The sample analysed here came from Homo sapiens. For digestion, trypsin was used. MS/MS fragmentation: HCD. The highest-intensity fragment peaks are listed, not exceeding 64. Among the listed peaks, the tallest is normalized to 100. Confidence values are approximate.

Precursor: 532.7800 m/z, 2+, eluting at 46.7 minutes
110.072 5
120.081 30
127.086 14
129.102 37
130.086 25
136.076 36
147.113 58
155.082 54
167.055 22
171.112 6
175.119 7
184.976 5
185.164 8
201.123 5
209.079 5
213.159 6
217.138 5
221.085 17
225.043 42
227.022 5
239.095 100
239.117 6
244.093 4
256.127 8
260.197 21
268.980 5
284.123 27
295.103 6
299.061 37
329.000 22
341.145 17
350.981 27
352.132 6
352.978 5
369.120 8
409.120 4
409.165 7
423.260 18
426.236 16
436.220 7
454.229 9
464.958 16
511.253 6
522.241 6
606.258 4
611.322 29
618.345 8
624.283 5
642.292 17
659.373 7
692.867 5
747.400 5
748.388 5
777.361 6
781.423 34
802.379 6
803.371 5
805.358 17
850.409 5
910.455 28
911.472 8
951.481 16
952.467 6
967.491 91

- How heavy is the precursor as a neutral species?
  The value is 1063.545 Da, the product of (m/z − 1.00728) and 2.

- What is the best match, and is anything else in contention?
  PGEGLGMYIK
Confidence: high, 90%

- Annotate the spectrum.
  - 127.086: a2
- 129.102: y1-H2O
- 130.086: y1-NH3
- 136.076: imm(Y)
- 147.113: y1
- 155.082: b2
- 171.112: internal-GL
- 244.093: internal-GEG
- 256.127: a3
- 260.197: y2
- 284.123: b3
- 341.145: b4
- 352.132: internal-GMY
- 423.260: y3
- 426.236: a5
- 436.220: b5-H2O
- 454.229: b5
- 511.253: b6
- 611.322: y5
- 624.283: b7-H2O
- 642.292: b7
- 777.361: a8
- 781.423: y7
- 805.358: b8
- 967.491: y9

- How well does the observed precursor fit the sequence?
  Calculated m/z 532.7759 implies an error of +7.7 ppm.

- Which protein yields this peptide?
  CNK3/IPCEF1 fusion protein (CNK3/IPCEF1, G9CGD6), residues 219 to 228; the same sequence is also encoded elsewhere (other genes: 1).